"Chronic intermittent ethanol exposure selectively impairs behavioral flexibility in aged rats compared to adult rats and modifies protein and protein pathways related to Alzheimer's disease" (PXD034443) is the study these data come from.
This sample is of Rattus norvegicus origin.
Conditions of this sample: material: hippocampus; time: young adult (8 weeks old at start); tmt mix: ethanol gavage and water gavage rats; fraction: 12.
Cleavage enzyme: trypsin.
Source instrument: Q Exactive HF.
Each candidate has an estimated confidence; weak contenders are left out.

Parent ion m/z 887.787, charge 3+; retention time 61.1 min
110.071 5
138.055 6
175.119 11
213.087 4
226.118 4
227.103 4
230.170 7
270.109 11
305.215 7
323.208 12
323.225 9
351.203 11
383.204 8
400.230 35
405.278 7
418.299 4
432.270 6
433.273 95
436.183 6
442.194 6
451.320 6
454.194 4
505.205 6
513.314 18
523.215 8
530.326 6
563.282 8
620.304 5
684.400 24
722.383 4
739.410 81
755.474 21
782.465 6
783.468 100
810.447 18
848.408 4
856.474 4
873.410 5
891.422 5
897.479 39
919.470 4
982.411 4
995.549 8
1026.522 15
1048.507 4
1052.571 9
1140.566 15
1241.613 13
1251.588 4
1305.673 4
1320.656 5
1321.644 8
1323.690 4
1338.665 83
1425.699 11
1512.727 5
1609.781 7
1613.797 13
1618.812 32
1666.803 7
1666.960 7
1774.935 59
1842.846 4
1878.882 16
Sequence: [+304.2071]-QPPGVPN[+0.9840]GPSSPTNESAPELPQR
Est. probability: 98%
Molecular formula: C108[13C]7H182N30[15N]2O40; Monoisotopic mass: 2660.3367 Da; Share of listed intensity explained: 80%; Cleavages seen: 19 of 22; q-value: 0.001; Order taken from the database: P3-G4, P18-E19, P21-Q22
Ion assignments: 175.12 y1 | 213.09 int(PN[+0.9840]) | 226.12 int(PQ) | 227.10 int(PE) | 270.11 int(PN[+0.9840]G) | 305.22 tag ion | 351.20 int(PPGV) | 383.20 y3-17 | 400.23 y3 | 405.28 a1 | 433.27 b1 | 442.19 int(PTNE) | 454.19 int(PN[+0.9840]GPS) | 513.31 y4 | 530.33 b2 | 563.28 int(PPGVPN[+0.9840]) | 684.40 b4 | 722.38 y6-17 | 739.41 y6 | 755.47 a5 | 783.47 b5 | 810.45 y7 | 891.42 y17^2 | 897.48 y8 | 995.55 b7 | 1026.52 y9 | 1052.57 b8 | 1140.57 y10 | 1241.61 y11 | 1305.67 b11-18 | 1320.66 y12-18 | 1321.64 y12-17 | 1323.69 b11 | 1338.67 y12 | 1425.70 y13 | 1512.73 y14 | 1609.78 y15 | 1618.81 b14-17 | 1666.80 y16 | 1878.88 y18